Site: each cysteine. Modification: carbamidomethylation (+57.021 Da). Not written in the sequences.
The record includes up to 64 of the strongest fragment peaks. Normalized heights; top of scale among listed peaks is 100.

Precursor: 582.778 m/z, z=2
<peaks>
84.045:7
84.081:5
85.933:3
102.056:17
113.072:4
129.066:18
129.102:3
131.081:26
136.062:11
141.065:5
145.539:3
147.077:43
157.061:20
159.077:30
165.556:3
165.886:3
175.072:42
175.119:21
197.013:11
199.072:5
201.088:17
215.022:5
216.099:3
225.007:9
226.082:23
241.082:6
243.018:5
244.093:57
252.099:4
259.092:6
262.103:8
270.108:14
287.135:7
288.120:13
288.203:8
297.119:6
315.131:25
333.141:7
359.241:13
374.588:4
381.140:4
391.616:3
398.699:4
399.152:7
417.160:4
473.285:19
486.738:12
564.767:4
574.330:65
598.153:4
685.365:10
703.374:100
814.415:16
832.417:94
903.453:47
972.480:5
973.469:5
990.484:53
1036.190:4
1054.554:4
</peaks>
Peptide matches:
1. SSSAEETNAIR: confident
PTMs: none
Monoisotopic mass: 1163.5418 Da
Matched intensity: 82%
Bond coverage: 9 of 10
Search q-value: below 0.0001
Observed mass: 1163.541 Da
Order not fixed by the main ion series: none
Identified fragments:
703.374	y6
832.417	y7
574.330	y5
244.093	b3-H2O
990.484	y9
903.453	y8
147.077	a2
175.072	b2
159.077	internal SA
131.081	internal SA-CO
315.131	b4-H2O
175.119	y1
157.061	b2-H2O
473.285	y4
102.056	E immonium
201.088	internal AE
270.108	internal SAE-H2O
359.241	y3
288.120	internal SAE
486.738	y9-H2O²⁺
685.365	y6-H2O
262.103	b3
288.203	y2
333.141	b4
84.045	E-H2O immonium
287.135	internal TNA
241.082	internal EE-H2O
259.092	internal EE
972.480	y9-H2O
141.065	internal SA-H2O
417.160	internal SAEE
216.099	internal TN

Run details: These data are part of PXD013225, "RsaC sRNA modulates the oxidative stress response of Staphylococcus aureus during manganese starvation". Derived from Staphylococcus aureus. The sample: material: cytoplasmic proteins; method: label-free nanoLC-MS/MS. The digest was prepared with trypsin.